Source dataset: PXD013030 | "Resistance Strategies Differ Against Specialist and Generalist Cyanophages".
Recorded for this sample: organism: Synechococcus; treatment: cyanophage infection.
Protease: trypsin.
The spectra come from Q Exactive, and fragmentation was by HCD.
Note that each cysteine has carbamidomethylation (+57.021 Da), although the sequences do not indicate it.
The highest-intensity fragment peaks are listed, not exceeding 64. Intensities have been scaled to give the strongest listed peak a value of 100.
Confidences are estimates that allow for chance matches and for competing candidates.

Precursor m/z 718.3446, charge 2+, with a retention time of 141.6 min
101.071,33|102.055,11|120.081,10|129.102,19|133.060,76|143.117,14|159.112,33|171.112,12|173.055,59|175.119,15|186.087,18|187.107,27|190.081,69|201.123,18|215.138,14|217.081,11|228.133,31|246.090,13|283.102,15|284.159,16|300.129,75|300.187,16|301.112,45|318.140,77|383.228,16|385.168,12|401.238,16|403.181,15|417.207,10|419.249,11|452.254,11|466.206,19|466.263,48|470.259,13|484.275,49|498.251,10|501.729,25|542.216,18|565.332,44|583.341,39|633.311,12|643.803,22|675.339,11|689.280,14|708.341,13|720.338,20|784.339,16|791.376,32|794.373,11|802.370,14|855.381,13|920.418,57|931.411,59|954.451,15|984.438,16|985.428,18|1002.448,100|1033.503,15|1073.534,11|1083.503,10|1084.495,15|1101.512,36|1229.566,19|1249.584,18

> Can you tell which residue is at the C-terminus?
R, arginine.

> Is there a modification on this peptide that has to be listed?
The answer is no.

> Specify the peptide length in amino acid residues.
Its length is 13 residues.

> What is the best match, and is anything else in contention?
{"SVDTIEASWNTGR": 0.99}

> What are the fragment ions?
imm E (102.055), a2 (159.112), y1 (175.119), b2 (187.107), b4-H2O (385.168), b4 (403.181), b5-H2O (498.251), y5 (633.311), y6 (720.338), y7 (791.376), y8 (920.418), y9 (1033.503), y11 (1249.584)

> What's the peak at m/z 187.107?
For m/z 187.107, the assignment is b2: the first 2 residues (SV), charge 1+.

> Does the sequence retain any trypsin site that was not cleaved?
None.

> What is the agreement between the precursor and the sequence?
theoretical_mz=718.3442; error=+0.5 ppm.

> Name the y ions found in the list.
y1, y5, y6, y7, y8, y9 and y11.